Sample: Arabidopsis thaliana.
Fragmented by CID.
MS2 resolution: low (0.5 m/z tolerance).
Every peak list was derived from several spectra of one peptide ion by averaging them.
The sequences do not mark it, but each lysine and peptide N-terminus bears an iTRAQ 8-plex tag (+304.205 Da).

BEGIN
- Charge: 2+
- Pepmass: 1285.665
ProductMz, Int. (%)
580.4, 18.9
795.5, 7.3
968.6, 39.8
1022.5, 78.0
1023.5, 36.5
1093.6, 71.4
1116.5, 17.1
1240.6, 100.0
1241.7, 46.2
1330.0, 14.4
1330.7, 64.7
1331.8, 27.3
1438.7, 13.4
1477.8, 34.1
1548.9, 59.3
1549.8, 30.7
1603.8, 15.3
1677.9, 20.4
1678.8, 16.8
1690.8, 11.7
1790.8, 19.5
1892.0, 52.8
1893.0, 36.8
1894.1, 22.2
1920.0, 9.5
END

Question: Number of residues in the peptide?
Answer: The peptide is 17 residues long.

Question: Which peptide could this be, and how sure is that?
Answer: QFAELEAFSQFSSDLDK [0.99]

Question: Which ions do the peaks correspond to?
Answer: b2+ (580.4), y6+ (968.6), b6+ (1022.5), b6+ M+1 (1023.5), b7+ (1093.6), b8+ (1240.6), b8+ M+1 (1241.7), y9+ (1330.7), y9+ M+1 (1331.8), b10-NH3+ (1438.7), y10+ (1477.8), y11+ (1548.9), y11+ M+1 (1549.8), y12+ (1677.9), y12+ M+1 (1678.8), y13+ (1790.8), b14+ (1892.0), b14+ M+1 (1893.0), y14+ (1920.0)

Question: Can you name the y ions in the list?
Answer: y6, y9, y10, y11, y12, y13 and y14.